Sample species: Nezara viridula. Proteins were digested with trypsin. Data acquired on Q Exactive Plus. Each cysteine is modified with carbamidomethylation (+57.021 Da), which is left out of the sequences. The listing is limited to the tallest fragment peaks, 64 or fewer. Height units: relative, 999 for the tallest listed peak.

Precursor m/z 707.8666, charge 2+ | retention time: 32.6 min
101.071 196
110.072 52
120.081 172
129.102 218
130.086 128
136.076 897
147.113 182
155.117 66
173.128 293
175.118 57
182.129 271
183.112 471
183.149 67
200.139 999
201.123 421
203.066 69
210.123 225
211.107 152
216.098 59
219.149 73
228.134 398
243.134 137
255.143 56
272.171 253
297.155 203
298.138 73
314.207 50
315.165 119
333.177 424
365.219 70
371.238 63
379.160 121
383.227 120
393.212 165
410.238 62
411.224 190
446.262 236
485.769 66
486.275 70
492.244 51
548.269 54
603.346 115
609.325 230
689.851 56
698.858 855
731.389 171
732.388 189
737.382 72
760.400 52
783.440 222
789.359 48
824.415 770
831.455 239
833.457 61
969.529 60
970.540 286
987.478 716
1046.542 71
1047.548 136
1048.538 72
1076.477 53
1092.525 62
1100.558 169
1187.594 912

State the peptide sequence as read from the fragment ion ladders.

With a charge of 2+, the precursor at m/z 707.8666 amounts to 1413.719 Da as a neutral molecule.

y-ion series, C-terminus onward, starting at 19.018 (water plus a proton):
y1 147.113: +128.095 = K
y 333.177: +186.064 = a gap, perhaps W, or A + D, or E + G
y 446.262: +113.085 = L/I
y 609.325: +163.063 = Y
y 737.382: +128.057 = Q
y 824.415: +87.033 = S
y 987.478: +163.063 = Y
y 1100.558: +113.080 = L/I
y 1187.594: +87.036 = S
MH+ exceeds the last y ion by 227.13, corresponding to a gap, perhaps A + R, or L/I + N, or Q + V

Series: b; read from: N-terminus; start: a proton (1.007):
b2 228.134: +227.127 = a gap, perhaps A + R, or L/I + N, or Q + V
b3 315.165: +87.031 = S

What the steps support is [gap 227.127]SLYSQYL[gap 186.064]K; they leave the rest open. Leu and Ile weigh the same, so both are written L.

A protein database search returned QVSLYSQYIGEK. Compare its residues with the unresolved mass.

- QV: calculated 227.127, observed 227.127
- GE: calculated 186.064, observed 186.064
Calculated mass 1413.714 Da; observed 1413.719 Da.

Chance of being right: 99%
Ions assigned: 101.071 -> a1+; 129.102 -> y1-H2O+; 130.086 -> y1-NH3+; 136.076 -> immonium Y; 147.113 -> y1+; 173.128 -> internal SL-CO; 183.112 -> internal SL-H2O; 200.139 -> a2+; 201.123 -> internal SL; 210.123 -> b2-H2O+; 211.107 -> b2-NH3+; 216.098 -> internal SQ; 228.134 -> b2+; 297.155 -> b3-H2O+; 298.138 -> b3-NH3+; 315.165 -> b3+; 333.177 -> y3+; 379.160 -> internal YSQ; 410.238 -> b4-H2O+; 411.224 -> b4-NH3+; 446.262 -> y4+; 492.244 -> internal LYSQ; 609.325 -> y5+; 698.858 -> precursor-H2O++; 737.382 -> y6+; 824.415 -> y7+; 987.478 -> y8+; 1100.558 -> y9+; 1187.594 -> y10+